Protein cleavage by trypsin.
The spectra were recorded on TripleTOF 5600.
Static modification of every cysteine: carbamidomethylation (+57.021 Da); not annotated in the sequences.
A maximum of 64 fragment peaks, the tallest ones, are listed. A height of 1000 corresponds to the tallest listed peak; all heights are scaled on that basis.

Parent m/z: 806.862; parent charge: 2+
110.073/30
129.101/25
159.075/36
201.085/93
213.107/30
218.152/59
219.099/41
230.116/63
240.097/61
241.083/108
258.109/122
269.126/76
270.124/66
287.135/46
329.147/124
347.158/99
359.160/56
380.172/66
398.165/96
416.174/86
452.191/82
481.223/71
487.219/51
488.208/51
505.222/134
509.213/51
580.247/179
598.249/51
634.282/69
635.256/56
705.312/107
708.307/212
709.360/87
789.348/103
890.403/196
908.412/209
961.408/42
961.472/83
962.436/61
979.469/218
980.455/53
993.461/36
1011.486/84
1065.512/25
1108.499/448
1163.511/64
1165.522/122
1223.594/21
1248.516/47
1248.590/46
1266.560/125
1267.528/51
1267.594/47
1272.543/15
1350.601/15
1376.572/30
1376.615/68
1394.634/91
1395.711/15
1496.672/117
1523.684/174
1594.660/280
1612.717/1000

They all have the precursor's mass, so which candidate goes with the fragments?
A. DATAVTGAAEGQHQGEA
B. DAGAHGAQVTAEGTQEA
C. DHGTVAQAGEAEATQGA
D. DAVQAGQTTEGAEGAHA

B

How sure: high
Peak labels:
* 110.073 = immonium H
* 159.075 = a2
* 201.085 = y2-H2O
* 219.099 = y2
* 230.116 = int(TQ)
* 240.097 = int(QE-H2O)
* 258.109 = int(QE)
* 269.126 = int(GTQ-H2O)
* 287.135 = int(GTQ)
* 329.147 = y3-H2O
* 347.158 = y3
* 359.160 = int(TQE)
* 452.191 = b5
* 481.223 = b11-H2O²⁺
* 487.219 = y5-H2O
* 488.208 = y5-NH3
* 505.222 = y5
* 509.213 = b6
* 580.247 = b7
* 705.312 = y7
* 708.307 = b8
* 890.403 = b10-H2O
* 908.412 = b10
* 962.436 = b11-NH3
* 979.469 = b11
* 1108.499 = b12
* 1165.522 = b13
* 1266.560 = b14
* 1376.615 = b15-H2O
* 1394.634 = b15
* 1523.684 = b16
* 1612.717 = p